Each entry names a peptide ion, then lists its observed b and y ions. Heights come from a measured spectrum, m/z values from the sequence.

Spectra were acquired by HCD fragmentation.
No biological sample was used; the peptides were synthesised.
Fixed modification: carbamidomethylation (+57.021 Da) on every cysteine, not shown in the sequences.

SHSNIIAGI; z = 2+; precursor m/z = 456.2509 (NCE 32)
{780.400, 8} = b8;
{723.378, 8} = b7;
{652.341, 21} = b6;
{539.257, 100} = b5;
{426.173, 38} = b4;
{373.245, 1} = y4;
{362.193, 1} = b7(2+);
{326.674, 2} = b6(2+);
{312.130, 10} = b3;
{260.160, 13} = y3;
{225.098, 28} = b2;
{189.123, 67} = y2;
{132.102, 48} = y1

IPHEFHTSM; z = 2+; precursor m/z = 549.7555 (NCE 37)
{985.420, 19} = y8;
{888.367, 51} = y7;
{751.308, 26} = y6;
{622.265, 25} = y5;
{493.213, 41} = y8(2+);
{475.197, 43} = y4;
{444.687, 65} = y7(2+);
{381.190, 15} = b6(2+);
{237.090, 75} = y2;
{211.144, 28} = b2;
{150.058, 100} = y1

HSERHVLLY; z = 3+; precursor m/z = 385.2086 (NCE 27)
{859.453, 6} = b7;
{746.369, 7} = b6;
{647.301, 14} = b5;
{510.242, 3} = b4;
{486.772, 15} = b8(2+);
{430.230, 100} = b7(2+);
{373.688, 81} = b6(2+);
{354.141, 1} = b3;
{324.154, 21} = b5(2+);
{295.165, 10} = y2;
{225.098, 2} = b2;
{182.081, 38} = y1

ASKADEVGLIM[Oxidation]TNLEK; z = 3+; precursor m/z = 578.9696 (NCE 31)
{1034.555, 16} = y9;
{871.452, 56} = b9;
{864.450, 48} = y7;
{758.368, 73} = b8;
{751.365, 100} = y6;
{730.377, 8} = b14(2+);
{724.869, 16} = y13(2+);
{701.346, 17} = b7;
{689.350, 68} = y12(2+);
{604.330, 47} = y5;
{602.278, 34} = b6;
{503.282, 21} = y4;
{489.270, 5} = y8(2+);
{473.235, 7} = b5;
{436.230, 6} = b9(2+);
{432.728, 45} = y7(2+);
{389.239, 10} = y3;
{379.688, 6} = b8(2+);
{358.208, 4} = b4;
{287.171, 4} = b3;
{276.155, 7} = y2;
{159.076, 10} = b2;
{147.113, 33} = y1

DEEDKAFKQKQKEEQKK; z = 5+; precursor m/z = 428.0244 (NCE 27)
{661.352, 21} = y5;
{651.380, 21} = y10(2+);
{631.346, 20} = y15(3+);
{588.332, 45} = y14(3+);
{587.333, 35} = y9(2+);
{532.309, 21} = y4;
{523.304, 33} = y8(2+);
{507.291, 100} = y12(3+);
{483.612, 72} = y11(3+);
{434.589, 34} = y10(3+);
{395.227, 17} = y6(2+);
{374.119, 16} = b3;
{275.208, 12} = y2;
{245.077, 86} = b2;
{202.137, 11} = y3(2+);
{147.113, 51} = y1

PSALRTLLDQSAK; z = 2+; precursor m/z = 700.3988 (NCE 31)
{1253.685, 26} = b12;
{1182.648, 16} = b11;
{1095.616, 21} = b10;
{967.557, 100} = b9;
{875.483, 8} = y8;
{852.530, 23} = b8;
{739.446, 9} = b7;
{661.352, 9} = y6;
{651.872, 8} = y12(2+);
{627.346, 4} = b12(2+);
{591.828, 14} = b11(2+);
{548.267, 10} = y5;
{525.314, 4} = b5;
{484.282, 4} = b9(2+);
{433.241, 40} = y4;
{426.769, 3} = b8(2+);
{305.182, 22} = y3;
{256.129, 7} = b3;
{218.150, 21} = y2;
{185.092, 3} = b2;
{147.113, 38} = y1

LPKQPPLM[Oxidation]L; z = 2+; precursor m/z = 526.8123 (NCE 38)
{939.533, 8} = y8;
{921.523, 2} = b8;
{842.480, 8} = y7;
{774.487, 17} = b7;
{714.385, 2} = y6;
{661.403, 20} = b6;
{586.327, 100} = y5;
{564.350, 26} = b5;
{489.274, 18} = y4;
{470.270, 18} = y8(2+);
{467.298, 44} = b4;
{461.265, 3} = b8(2+);
{392.221, 6} = y3;
{387.747, 5} = b7(2+);
{339.239, 14} = b3;
{331.205, 16} = b6(2+);
{282.679, 10} = b5(2+);
{279.137, 58} = y2;
{234.152, 2} = b4(2+);
{211.144, 26} = b2;
{132.102, 16} = y1